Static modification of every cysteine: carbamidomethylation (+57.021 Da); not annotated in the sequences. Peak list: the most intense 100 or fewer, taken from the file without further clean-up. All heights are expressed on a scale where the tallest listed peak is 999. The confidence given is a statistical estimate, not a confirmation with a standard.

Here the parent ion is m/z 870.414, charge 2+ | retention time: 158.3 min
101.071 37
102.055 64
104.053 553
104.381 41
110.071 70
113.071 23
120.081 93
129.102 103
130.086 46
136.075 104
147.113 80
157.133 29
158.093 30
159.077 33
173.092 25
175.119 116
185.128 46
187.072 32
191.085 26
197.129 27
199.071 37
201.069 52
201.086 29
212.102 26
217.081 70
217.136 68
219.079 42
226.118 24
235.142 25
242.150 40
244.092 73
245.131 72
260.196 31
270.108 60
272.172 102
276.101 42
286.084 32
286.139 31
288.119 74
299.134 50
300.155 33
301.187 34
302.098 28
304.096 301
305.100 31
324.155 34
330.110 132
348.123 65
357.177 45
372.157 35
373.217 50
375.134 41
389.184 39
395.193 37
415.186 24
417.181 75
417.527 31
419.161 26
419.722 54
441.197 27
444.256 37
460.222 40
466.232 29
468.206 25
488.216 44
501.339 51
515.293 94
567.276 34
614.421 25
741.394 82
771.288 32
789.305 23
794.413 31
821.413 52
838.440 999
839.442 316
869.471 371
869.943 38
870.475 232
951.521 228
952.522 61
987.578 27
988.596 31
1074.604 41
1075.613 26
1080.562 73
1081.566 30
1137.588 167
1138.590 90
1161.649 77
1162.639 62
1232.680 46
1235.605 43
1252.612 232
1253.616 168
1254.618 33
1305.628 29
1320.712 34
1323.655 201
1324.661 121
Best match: GDMLAN(deam)GELPPEAATPR
ID confidence: 99%
Alternative assignments: nothing close
Elemental formula: C73H118N20O27S
Explained intensity: 66%
Bond coverage: 13 of 16
Source protein: Small ribosomal subunit protein uS3 (rpsC, Q7WRB9)
Residues: 205-221
Protein's organism: Bordetella bronchiseptica
Neutral mass: 1738.813 Da
Peak annotations: 102.055 [E immonium], 104.053 [M immonium], 157.133 [internal LA-CO], 158.093 [y1-NH3+], 159.077 [internal AN(deam)-CO], 173.092 [internal AT], 175.119 [y1+], 185.128 [internal LA], 187.072 [internal AN(deam)], 201.086 [internal EA], 217.136 [internal ML-CO], 244.092 [internal AN(deam)G], 245.131 [internal ML], 272.172 [y2+], 276.101 [a3+], 286.084 [b3-H2O+], 300.155 [internal LAN(deam)], 302.098 [internal N(deam)GE], 304.096 [b3+], 305.100 [b3+ 13C], 324.155 [internal PPE], 357.177 [internal LAN(deam)G], 373.217 [y3+], 389.184 [a4+], 395.193 [internal PPEA], 417.181 [b4+], 419.722 [y8++], 444.256 [y4+], 460.222 [a5+], 466.232 [internal PPEAA], 488.216 [b5+], 515.293 [y5+], 567.276 [internal PPEAAT], 741.394 [y7+], 771.288 [b8-H2O+], 789.305 [b8+], 821.413 [y8-NH3+], 838.440 [y8+], 839.442 [y8+ 13C], 951.521 [y9+], 952.522 [y9+ 13C], 1080.562 [y10+], 1081.566 [y10+ 13C], 1137.588 [y11+], 1138.590 [y11+ 13C], 1235.605 [y12-NH3+], 1252.612 [y12+], 1253.616 [y12+ 13C], 1254.618 [y12+ 13C2], 1305.628 [y13-H2O+], 1323.655 [y13+], 1324.661 [y13+ 13C]

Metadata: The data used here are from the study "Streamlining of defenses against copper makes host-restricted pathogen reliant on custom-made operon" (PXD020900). This sample is of Bordetella bronchiseptica origin. Recorded for this sample: material: cells; medium: Stainer-Scholte medium. Digestion protease: trypsin. The spectra were recorded on Q Exactive.